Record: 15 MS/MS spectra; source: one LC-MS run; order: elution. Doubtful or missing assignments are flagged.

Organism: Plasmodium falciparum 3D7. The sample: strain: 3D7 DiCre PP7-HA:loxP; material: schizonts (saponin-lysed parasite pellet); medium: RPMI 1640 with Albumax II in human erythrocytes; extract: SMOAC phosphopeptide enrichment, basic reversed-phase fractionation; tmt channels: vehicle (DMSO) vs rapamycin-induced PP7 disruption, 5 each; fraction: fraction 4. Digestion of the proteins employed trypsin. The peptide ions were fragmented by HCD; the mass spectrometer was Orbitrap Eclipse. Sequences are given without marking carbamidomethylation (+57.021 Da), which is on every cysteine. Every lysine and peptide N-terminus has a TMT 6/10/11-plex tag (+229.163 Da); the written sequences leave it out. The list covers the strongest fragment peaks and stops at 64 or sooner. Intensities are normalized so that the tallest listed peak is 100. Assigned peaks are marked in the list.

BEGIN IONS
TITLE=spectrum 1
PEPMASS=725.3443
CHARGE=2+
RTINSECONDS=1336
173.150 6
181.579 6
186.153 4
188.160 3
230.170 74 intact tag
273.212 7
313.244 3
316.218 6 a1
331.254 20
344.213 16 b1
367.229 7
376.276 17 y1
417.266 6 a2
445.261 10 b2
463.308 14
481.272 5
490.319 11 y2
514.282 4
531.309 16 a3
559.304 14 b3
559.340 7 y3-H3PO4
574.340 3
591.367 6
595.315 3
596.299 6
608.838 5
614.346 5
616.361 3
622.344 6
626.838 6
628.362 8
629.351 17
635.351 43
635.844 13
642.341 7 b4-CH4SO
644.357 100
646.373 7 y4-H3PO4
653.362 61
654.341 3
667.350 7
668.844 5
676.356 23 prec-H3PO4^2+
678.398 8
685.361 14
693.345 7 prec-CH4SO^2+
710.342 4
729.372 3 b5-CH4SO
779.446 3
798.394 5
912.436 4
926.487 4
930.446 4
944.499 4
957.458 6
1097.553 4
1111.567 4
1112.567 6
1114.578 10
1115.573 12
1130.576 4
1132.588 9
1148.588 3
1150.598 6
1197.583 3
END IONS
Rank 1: NTNM[+15.9949]SS[+79.9663]NK (prob. 75%) or NTNM[+15.9949]S[+79.9663]SNK (prob. 25%)
Taxon: Plasmodium falciparum

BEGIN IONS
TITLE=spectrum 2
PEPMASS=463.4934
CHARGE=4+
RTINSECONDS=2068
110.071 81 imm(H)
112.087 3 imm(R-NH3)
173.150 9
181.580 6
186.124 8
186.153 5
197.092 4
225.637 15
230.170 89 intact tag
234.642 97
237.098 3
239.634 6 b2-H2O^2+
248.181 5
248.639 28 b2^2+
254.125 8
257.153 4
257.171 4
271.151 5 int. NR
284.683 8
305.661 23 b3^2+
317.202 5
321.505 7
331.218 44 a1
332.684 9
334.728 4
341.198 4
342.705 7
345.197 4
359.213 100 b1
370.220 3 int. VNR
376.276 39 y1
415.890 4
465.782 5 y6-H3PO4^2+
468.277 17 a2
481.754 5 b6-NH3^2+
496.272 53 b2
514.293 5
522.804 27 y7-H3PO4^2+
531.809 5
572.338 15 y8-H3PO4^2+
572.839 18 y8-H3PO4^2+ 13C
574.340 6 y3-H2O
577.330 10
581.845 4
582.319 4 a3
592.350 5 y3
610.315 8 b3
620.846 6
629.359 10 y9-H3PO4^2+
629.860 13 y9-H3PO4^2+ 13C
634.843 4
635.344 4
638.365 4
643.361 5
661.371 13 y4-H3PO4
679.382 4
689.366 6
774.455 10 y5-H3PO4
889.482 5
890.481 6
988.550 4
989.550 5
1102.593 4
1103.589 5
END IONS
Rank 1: EHNVNRIS[+79.9663]ESK (prob. 80%) or EHNVNRISES[+79.9663]K (prob. 15%)
Taxon: Plasmodium falciparum

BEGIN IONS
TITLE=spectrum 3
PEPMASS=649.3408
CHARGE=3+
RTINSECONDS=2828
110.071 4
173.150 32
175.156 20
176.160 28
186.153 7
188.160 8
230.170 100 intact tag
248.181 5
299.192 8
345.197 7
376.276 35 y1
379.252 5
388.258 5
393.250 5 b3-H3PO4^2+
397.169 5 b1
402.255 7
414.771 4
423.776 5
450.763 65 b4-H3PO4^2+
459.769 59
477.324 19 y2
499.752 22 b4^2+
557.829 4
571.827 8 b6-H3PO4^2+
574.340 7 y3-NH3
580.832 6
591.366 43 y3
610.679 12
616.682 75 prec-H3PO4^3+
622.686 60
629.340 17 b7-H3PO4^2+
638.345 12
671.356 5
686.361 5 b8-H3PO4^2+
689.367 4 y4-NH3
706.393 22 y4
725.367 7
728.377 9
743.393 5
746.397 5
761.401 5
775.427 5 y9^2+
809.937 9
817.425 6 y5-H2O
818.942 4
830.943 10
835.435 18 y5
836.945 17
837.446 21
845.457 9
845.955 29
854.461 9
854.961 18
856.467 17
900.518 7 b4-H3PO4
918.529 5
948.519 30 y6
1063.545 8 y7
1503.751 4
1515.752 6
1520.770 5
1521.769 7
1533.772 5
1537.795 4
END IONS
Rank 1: S[+79.9663]KEDIEDNTK (prob. 99%)
Backbone bonds with an ion: 8 of 9
Taxon: Plasmodium falciparum
Order taken from the database: K2-E3

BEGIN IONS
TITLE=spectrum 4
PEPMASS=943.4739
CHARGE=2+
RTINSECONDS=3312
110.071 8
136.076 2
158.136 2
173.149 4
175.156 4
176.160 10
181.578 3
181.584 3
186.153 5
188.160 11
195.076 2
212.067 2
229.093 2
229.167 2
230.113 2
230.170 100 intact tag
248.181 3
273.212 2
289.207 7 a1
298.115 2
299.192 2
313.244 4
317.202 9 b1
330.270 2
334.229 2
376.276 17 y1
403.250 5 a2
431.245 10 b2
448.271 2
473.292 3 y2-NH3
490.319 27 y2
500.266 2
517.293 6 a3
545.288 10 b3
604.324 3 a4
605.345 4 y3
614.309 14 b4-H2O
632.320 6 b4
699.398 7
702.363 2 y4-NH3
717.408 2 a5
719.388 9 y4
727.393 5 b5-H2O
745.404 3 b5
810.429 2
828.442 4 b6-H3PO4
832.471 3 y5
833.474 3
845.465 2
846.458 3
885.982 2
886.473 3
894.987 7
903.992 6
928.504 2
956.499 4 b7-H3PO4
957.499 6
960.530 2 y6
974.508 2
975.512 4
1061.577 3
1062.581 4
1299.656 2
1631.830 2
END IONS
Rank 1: SNNSIT[+79.9663]QINDNK (prob. 90%) or SNNS[+79.9663]ITQINDNK (prob. 10%)
Backbone bonds with an ion: 11 of 11
Taxon: Plasmodium falciparum
Order taken from the database: none

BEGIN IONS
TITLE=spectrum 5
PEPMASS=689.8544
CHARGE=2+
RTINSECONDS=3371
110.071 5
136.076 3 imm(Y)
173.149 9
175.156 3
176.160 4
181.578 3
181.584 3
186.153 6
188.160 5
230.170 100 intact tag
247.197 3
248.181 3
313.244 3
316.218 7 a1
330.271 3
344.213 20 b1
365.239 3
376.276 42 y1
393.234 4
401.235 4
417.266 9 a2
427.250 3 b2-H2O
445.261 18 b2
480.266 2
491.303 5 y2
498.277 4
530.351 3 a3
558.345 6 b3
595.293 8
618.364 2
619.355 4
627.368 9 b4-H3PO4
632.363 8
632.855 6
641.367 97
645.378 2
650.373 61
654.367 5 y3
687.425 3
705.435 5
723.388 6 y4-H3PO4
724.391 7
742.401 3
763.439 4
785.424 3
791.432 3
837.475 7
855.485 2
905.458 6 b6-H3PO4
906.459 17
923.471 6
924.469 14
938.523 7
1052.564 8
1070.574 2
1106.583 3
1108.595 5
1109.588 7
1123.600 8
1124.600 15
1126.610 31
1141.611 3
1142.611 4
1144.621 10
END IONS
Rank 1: NTLS[+79.9663]YDK (prob. 99%)
Backbone bonds with an ion: 6 of 6
Taxon: Plasmodium falciparum
Order taken from the database: none

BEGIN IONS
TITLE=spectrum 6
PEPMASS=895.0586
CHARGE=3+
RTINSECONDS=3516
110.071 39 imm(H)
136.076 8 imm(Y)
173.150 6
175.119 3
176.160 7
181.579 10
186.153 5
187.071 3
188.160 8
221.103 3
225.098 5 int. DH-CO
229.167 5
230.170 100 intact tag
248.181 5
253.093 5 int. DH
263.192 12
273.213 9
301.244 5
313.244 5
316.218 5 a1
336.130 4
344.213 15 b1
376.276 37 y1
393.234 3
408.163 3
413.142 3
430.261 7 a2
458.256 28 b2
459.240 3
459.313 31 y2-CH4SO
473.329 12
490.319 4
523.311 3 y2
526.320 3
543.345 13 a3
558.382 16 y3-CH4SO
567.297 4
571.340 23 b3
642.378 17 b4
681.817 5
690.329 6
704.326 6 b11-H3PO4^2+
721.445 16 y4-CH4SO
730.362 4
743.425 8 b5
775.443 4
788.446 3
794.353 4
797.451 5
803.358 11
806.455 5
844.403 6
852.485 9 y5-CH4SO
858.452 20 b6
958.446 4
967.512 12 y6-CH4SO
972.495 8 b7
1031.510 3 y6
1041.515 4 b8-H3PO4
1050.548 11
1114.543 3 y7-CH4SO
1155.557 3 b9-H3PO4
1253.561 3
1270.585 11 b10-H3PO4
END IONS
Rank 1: NNIATDNS[+79.9663]NDHM[+15.9949]DMYVM[+15.9949]K (prob. 75%) or NNIATDNS[+79.9663]NDHM[+15.9949]DM[+15.9949]YVMK (prob. 15%) or NNIATDNS[+79.9663]NDHMDM[+15.9949]YVM[+15.9949]K (prob. 10%)
Taxon: Plasmodium falciparum

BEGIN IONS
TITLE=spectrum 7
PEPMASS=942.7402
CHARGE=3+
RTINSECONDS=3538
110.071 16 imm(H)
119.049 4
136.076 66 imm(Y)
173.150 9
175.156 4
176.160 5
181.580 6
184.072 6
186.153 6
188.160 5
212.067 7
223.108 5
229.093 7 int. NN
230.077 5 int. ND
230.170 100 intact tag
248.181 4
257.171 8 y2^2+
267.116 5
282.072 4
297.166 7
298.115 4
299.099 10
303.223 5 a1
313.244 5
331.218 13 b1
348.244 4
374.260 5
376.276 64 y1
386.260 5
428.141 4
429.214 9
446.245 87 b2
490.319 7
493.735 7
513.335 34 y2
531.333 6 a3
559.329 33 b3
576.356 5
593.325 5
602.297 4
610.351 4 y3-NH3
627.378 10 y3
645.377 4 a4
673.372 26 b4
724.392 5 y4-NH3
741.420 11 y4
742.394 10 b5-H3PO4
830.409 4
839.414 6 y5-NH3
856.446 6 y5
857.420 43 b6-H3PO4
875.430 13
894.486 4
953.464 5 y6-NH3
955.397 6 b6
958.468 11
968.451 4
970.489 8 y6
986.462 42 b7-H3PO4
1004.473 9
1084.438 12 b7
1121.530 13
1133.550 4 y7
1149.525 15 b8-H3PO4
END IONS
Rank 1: TDINS[+79.9663]DEYMNNSYNDNNHK (prob. 99%)
Backbone bonds with an ion: 13 of 18
Taxon: Plasmodium falciparum
Order taken from the database: S5-D6, Y8-S12

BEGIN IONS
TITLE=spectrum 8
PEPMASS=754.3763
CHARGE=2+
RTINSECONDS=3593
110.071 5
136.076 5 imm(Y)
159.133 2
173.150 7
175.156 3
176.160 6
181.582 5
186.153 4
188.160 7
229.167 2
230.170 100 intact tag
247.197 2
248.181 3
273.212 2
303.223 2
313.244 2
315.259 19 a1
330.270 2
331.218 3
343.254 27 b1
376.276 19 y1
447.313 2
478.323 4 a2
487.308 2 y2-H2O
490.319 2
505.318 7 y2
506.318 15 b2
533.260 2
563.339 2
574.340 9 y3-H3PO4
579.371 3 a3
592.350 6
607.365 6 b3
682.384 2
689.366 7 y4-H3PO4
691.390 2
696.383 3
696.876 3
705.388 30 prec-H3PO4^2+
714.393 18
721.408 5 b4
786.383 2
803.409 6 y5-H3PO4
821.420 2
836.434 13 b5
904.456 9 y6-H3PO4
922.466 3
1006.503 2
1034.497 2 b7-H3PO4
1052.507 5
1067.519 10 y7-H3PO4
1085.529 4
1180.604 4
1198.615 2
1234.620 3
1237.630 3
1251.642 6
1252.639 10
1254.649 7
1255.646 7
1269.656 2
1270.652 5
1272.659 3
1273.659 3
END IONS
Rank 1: LYTNDS[+79.9663]EK (prob. 99%)
Backbone bonds with an ion: 7 of 7
Taxon: Plasmodium falciparum
Order taken from the database: none

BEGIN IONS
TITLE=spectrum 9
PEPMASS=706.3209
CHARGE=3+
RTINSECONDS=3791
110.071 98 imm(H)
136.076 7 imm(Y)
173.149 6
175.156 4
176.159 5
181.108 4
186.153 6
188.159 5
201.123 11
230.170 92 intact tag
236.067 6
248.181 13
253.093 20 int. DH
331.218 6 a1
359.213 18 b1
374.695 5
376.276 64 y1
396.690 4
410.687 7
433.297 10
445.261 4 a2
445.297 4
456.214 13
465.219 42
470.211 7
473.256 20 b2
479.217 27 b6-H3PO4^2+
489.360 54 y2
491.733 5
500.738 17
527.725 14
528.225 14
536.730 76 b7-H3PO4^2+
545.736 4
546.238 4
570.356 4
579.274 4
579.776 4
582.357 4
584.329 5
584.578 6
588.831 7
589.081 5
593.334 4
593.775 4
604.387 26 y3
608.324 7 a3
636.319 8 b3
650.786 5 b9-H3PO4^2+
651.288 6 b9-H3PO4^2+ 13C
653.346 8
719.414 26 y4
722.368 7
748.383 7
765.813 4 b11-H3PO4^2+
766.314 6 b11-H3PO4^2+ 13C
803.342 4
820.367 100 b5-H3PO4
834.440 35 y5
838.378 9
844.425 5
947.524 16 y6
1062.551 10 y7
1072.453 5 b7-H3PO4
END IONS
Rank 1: ENYS[+79.9663]DHDIDDDIK (prob. 99%)
Backbone bonds with an ion: 10 of 12
Taxon: Plasmodium falciparum
Order taken from the database: S4-H6

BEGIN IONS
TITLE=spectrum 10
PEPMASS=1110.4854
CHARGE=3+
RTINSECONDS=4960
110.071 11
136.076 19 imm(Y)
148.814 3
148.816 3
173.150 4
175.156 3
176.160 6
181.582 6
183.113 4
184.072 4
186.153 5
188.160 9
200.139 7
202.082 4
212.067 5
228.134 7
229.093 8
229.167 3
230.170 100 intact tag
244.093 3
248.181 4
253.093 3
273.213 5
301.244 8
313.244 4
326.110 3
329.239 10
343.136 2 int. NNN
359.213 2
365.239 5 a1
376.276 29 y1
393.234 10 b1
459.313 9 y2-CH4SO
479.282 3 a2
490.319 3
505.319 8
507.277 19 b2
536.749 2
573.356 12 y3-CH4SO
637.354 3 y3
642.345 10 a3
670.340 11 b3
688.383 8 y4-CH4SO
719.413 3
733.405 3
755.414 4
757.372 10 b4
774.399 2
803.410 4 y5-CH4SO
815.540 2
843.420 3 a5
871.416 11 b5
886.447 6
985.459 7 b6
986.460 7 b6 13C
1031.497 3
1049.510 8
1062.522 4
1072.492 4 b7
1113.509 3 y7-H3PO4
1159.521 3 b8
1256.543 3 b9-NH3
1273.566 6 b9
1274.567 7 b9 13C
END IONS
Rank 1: YNYSNNSSNININNNYYT[+79.9663]DDNM[+15.9949]K (prob. 75%) or YNYSNNSSNININNNY[+79.9663]YTDDNM[+15.9949]K (prob. 20%) or YNYSNNSSNININNNYY[+79.9663]TDDNM[+15.9949]K (prob. 5%)
Taxon: Plasmodium falciparum

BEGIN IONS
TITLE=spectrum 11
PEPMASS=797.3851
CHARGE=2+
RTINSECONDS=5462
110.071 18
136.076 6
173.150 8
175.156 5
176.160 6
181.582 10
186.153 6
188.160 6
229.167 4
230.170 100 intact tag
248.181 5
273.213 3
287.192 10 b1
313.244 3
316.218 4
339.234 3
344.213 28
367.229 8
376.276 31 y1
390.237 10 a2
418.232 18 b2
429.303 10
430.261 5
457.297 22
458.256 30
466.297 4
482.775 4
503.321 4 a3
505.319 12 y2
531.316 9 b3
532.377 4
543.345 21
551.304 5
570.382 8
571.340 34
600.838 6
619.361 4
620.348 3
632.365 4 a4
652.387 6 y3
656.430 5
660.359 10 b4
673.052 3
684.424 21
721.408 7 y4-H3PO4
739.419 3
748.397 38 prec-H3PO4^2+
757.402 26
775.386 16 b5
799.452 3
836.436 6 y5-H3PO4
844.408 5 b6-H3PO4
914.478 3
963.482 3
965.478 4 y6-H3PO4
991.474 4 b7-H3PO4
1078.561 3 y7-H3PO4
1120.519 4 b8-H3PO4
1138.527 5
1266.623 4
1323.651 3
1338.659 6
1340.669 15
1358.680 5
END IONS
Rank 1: GMLEDS[+79.9663]FEK (prob. 99%)
Backbone bonds with an ion: 8 of 8
Taxon: Plasmodium falciparum
Order taken from the database: none

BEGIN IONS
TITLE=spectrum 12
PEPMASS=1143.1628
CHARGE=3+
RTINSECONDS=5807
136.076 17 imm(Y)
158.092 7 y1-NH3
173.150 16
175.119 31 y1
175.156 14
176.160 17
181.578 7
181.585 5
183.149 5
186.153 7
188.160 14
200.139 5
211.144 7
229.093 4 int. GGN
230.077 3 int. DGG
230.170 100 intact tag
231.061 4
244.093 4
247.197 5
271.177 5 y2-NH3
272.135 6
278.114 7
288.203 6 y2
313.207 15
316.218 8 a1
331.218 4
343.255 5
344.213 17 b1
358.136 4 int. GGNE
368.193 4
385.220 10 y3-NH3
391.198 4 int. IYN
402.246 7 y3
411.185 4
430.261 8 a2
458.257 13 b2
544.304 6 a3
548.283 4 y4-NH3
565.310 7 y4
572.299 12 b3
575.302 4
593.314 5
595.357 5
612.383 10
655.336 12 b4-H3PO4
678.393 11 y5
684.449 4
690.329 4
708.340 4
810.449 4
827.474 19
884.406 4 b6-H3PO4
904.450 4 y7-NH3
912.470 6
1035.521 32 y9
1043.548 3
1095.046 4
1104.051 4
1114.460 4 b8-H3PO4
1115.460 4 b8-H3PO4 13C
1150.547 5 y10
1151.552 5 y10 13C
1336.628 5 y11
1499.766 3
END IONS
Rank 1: NNNT[+79.9663]NDDDYDDEKWDGGNEIYNLR (prob. 98%)
Backbone bonds with an ion: 11 of 23
Taxon: Plasmodium falciparum
Order taken from the database: T4-K13, G16-E19

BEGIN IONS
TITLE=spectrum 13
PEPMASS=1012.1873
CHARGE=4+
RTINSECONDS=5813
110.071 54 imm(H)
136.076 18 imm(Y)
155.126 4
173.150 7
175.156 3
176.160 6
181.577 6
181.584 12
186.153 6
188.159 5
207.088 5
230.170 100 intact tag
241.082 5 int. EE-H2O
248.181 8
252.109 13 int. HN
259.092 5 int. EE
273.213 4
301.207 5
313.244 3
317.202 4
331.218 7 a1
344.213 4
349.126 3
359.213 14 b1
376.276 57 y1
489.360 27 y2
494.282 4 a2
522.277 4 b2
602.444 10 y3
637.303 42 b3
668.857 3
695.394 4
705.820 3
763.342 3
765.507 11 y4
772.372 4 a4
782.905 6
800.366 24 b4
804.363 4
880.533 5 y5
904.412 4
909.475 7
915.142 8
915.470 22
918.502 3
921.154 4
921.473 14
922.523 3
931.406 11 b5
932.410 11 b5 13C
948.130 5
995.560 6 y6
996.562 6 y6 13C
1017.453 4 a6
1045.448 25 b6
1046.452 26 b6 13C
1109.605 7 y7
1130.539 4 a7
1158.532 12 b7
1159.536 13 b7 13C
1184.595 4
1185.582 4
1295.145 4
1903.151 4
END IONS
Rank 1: EYDYMNLHNNM[+15.9949]LSEEM[+15.9949]QS[+79.9663]DNHNDDYIIK (prob. 50%) or EYDYMNLHNNM[+15.9949]LS[+79.9663]EEM[+15.9949]QSDNHNDDYIIK (prob. 45%)
Taxon: Plasmodium falciparum

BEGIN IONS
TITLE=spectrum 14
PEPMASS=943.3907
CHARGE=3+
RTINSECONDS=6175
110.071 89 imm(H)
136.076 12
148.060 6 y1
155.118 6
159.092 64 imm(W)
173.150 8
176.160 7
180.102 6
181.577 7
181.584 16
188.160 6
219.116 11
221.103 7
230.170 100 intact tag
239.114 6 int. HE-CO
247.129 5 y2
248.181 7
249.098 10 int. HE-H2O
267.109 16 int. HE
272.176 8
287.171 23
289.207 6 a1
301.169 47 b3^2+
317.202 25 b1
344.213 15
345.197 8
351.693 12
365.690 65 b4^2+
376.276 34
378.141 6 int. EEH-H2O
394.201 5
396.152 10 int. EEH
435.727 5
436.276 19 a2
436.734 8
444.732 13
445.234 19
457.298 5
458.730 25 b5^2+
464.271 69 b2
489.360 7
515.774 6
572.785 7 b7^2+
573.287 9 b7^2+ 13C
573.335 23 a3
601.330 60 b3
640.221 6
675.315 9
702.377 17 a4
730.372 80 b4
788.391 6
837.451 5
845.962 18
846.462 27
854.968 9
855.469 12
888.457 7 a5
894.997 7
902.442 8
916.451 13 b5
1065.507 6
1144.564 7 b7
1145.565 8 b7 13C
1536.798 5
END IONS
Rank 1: SFHEWIDNQS[+79.9663]EDEEHEIM[+15.9949]VE (prob. 90%)
Backbone bonds with an ion: 8 of 19
Taxon: Plasmodium falciparum
Order taken from the database: I6-D7, N8-M18

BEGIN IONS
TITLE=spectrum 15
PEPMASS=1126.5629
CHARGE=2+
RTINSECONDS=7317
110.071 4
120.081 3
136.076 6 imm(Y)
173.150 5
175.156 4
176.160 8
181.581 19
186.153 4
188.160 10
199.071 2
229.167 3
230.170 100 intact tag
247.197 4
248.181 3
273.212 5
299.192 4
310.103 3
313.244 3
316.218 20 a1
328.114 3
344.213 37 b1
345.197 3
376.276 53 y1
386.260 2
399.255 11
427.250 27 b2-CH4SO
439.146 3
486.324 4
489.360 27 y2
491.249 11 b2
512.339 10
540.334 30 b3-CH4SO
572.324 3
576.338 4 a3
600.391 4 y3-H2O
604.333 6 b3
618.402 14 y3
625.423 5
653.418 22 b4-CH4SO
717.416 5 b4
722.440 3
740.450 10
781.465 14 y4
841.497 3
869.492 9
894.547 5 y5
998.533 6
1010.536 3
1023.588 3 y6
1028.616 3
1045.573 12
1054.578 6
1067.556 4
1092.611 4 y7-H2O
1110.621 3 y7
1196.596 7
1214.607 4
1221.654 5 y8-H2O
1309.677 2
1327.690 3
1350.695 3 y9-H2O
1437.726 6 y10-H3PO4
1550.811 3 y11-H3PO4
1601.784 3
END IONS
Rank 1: NM[+15.9949]LLS[+79.9663]EESELYEIK (prob. 50%) or NM[+15.9949]LLSEES[+79.9663]ELYEIK (prob. 45%)
Taxon: Plasmodium falciparum